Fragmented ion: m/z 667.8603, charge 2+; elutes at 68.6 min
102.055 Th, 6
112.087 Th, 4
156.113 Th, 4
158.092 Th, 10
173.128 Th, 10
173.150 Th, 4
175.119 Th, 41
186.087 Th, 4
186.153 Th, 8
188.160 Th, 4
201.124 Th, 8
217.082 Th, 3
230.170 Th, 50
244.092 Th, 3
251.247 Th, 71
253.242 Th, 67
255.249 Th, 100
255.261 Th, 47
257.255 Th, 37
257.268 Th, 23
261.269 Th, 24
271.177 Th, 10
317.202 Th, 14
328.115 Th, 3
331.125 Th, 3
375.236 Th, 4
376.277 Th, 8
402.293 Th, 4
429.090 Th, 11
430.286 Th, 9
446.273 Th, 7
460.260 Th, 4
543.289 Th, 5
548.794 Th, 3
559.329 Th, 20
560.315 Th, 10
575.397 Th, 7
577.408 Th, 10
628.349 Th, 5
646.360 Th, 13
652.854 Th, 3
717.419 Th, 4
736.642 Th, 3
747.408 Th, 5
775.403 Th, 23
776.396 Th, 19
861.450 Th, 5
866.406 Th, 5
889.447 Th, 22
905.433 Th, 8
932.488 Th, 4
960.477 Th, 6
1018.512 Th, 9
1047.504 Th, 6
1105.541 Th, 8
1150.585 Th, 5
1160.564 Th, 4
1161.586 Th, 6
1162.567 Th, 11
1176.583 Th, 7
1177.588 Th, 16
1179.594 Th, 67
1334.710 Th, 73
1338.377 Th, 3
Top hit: (tmt)-SLESENASLR (confidence 99%)
Modified residues: a TMT 6/10/11-plex tag on the N-terminus; Precursor error: +1.5 ppm; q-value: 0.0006; Measured neutral mass: 1333.706 Da
Peak labels: {"imm(E)": 102.055, "imm(R-NH3)": 112.087, "y1-NH3": 158.092, "y1": 175.119, "cleaved tag": 230.170, "y2-NH3": 271.177, "b1": 317.202, "int(SEN)": 331.125, "y3": 375.236, "a2": 402.293, "b2": 430.286, "y4": 446.273, "y5-NH3": 543.289, "b3": 559.329, "y5": 560.315, "b4-H2O": 628.349, "b4": 646.360, "a5": 747.408, "b5": 775.403, "y7": 776.396, "a6": 861.450, "b6": 889.447, "y8": 905.433, "a7": 932.488, "b7": 960.477, "y9": 1018.512, "prec": 1334.710}

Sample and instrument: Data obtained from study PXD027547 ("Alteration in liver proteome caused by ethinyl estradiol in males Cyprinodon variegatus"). The sample derives from Cyprinodon variegatus. Conditions of this sample: run type: fraction series; material: liver; sex: male; TMT mix: 5 ethinyl estradiol 100 ng/L pools and 5 solvent control (DMSO) pools; time: 7 days exposure. The protease used was trypsin. Tandem mass spectra were obtained on LTQ Orbitrap Elite.